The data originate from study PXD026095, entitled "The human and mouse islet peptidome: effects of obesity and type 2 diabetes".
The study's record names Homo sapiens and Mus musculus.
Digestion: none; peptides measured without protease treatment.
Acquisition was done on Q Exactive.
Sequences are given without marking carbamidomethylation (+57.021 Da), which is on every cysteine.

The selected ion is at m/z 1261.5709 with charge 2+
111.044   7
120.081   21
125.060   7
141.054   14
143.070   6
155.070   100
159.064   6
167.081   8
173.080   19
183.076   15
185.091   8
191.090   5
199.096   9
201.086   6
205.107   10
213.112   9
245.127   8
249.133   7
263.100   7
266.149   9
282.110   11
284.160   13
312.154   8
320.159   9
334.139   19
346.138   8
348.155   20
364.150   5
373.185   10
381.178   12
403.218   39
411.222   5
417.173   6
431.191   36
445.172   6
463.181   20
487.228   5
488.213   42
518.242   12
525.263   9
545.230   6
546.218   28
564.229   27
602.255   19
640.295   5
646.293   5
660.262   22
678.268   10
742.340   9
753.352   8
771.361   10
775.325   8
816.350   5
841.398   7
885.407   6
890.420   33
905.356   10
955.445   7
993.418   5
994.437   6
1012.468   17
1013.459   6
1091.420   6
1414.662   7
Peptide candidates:
1. (+42.01)-SAFDTNPFADPVDVNPFQDPSVT - confident, 99%
Modified residues: acetylation on the N-terminus; Matched intensity: 57%; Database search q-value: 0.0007; Precursor neutral mass: 2521.127 Da; Order not fixed by the main ion series: S1-A2, F8-A9, P11-N15, P16-F17, P20-T23
Explained peaks: 488.21 internal-PFQD, 403.22 y4, 431.19 internal-PFAD, 890.42 y8, 546.22 b5-18, 564.23 b5, 660.26 b6-18, 120.08 F immonium, 463.18 b4, 348.16 b3, 334.14 internal-AFD, 183.08 b2-18, 284.16 internal-PSV, 518.24 y5, 905.36 b8-17, 678.27 b6, 373.19 internal-PFQ, 525.26 internal-PVDVN, 320.16 a3, 266.15 internal-PSV-18, 312.15 internal-DPV, 346.14 internal-FDT-18, 775.33 b7, 1414.66 y13, 1091.42 b10-17, 201.09 b2, 445.17 b4-18, 364.15 internal-FDT, 646.29 y6, 411.22 internal-PVDV, 993.42 b9, 487.23 internal-NPFQ